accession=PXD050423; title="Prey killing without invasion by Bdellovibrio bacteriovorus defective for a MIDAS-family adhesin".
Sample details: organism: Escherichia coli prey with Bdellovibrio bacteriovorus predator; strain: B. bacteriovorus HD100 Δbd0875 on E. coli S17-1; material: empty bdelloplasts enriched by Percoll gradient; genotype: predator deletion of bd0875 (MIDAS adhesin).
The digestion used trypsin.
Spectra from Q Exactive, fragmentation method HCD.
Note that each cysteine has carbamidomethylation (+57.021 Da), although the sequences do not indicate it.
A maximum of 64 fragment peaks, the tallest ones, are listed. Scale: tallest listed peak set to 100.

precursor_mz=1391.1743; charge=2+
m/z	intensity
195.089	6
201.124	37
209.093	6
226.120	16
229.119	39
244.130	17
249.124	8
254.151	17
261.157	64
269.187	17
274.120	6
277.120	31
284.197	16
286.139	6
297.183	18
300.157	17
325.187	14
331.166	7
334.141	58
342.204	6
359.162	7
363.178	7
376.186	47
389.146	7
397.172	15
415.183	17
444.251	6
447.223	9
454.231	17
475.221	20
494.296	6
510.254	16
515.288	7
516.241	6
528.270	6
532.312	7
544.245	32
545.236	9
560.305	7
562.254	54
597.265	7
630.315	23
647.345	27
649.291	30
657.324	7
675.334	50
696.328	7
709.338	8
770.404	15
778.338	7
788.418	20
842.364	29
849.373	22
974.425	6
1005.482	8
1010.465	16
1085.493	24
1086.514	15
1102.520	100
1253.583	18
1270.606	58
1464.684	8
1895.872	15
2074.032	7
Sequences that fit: {"DLFEGLLVSDLDGHPAPGVAESWDNK": 0.99}
Modified residues: none | Elemental formula: C124H185N31O42 | Mass error: +1.7 ppm | Intensity explained: 72% | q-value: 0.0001 | Stretches of unproven order: D1-L2, E4-G5, V8-D12, G13-H14, P15-A16, P17-V19, S22-D24, N25-K26
Fragment ions: 195.089 int(GH), 201.124 a2, 226.120 int(APG), 229.119 b2, 244.130 y2-17, 249.124 int(FE-28), 254.151 int(PGV), 261.157 y2, 274.120 int(SW), 277.120 int(FE), 284.197 int(GLL), 286.139 int(LDG), 300.157 int(EGL), 325.187 int(APGV), 334.141 int(FEG), 363.178 int(GHPA), 376.186 b3, 389.146 int(SWD), 447.223 int(LFEG), 454.231 int(PGVAE), 544.245 b5-18, 545.236 y4-17, 562.254 b5, 649.291 y5, 657.324 b6-18, 675.334 b6, 770.404 b7-18, 778.338 y6, 788.418 b7, 849.373 y7, 1085.493 y10-17, 1102.520 y10, 1253.583 y12-17, 1270.606 y12, 1464.684 y14